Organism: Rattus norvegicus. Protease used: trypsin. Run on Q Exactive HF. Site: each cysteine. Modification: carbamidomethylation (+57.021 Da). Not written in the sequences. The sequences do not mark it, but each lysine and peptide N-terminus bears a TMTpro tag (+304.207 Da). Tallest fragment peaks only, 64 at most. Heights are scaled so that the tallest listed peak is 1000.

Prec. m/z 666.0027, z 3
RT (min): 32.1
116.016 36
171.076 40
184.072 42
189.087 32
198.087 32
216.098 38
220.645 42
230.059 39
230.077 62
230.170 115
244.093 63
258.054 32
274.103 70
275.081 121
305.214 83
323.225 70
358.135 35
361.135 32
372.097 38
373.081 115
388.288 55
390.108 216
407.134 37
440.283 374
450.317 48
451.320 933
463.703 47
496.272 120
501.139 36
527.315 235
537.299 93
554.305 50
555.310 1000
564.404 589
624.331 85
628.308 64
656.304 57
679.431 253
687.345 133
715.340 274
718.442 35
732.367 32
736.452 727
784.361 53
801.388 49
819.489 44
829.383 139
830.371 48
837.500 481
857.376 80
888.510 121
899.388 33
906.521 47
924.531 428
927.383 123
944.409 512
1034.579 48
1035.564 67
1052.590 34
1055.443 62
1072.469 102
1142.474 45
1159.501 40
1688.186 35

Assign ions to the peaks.
y1	451.320
y2	564.404
y3	679.431
y4	736.452
y5	837.500
y6	924.531
y7	1052.590
b2	555.310
b3	715.340
b4	829.383
b5	944.409
b6	1072.469
b7	1159.501
y4-H2O	718.442
y5-H2O	819.489
y6-H2O	906.521
y7-H2O	1034.579
y7-NH3	1035.564
b2-H2O	537.299
b5-NH3	927.383
b6-NH3	1055.443
b7-NH3	1142.474
a2	527.315
a3	687.345
a4	801.388
int ST-H2O	171.076
int ST	189.087
int QS-H2O	198.087
int QS	216.098
int ND	230.077
int DQ	244.093
int TGD	274.103
int CN	275.081
int NDQ	358.135
int STGD	361.135
int CND	390.108
whole tag	305.214

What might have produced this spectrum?
SYCNDQSTGDIK
Conf.: 0.99
Close rivals: none

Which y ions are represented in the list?
y1, y2, y3, y4, y5, y6 and y7.

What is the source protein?
Hypoxanthine-guanine phosphoribosyltransferase (Hprt1, P27605), residues 104 to 115; the same sequence is also encoded elsewhere (other genes: 2).